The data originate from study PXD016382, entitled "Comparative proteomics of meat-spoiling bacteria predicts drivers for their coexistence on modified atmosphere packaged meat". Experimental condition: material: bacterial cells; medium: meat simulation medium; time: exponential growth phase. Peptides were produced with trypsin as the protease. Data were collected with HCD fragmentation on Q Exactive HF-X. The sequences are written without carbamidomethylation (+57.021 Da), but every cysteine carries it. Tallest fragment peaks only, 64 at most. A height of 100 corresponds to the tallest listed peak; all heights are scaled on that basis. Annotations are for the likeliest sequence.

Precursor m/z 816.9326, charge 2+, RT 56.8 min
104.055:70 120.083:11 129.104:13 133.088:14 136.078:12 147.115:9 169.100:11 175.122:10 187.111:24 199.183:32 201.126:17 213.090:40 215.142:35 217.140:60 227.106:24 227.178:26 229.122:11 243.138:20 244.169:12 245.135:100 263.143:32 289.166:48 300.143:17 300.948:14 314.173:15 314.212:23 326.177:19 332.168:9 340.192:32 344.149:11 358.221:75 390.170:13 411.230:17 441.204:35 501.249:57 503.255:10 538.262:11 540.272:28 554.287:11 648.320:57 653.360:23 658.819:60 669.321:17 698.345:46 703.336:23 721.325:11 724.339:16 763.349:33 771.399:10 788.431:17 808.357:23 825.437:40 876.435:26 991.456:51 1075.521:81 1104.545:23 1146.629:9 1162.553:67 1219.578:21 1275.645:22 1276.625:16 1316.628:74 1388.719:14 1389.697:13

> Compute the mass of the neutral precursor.
The expression (m/z − 1.00728) × 2 evaluates to 1631.851 Da.

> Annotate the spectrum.
147.115: y1; 721.325: y6; 808.357: y7; 1075.521: y10; 538.262: y10 2+; 1162.553: y11; 1275.645: y12; 1388.719: y13; 245.135: b2; 358.221: b3; 129.104: y1-H2O; 217.140: a2; 314.212: LIS internal; 104.055: Imm-M

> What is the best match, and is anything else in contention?
MILISPAVSGWEDSK (high)
Probably co-isolated: VSMPDIDLDFPDNR/2 at m/z 817.39, with 175.122: y1; 187.111: b2; 289.166: y2; 501.249: y4; 648.320: y5; 763.349: y6; 876.435: y7; 991.456: y8; 1104.545: y9; 1219.578: y10; 1316.628: y11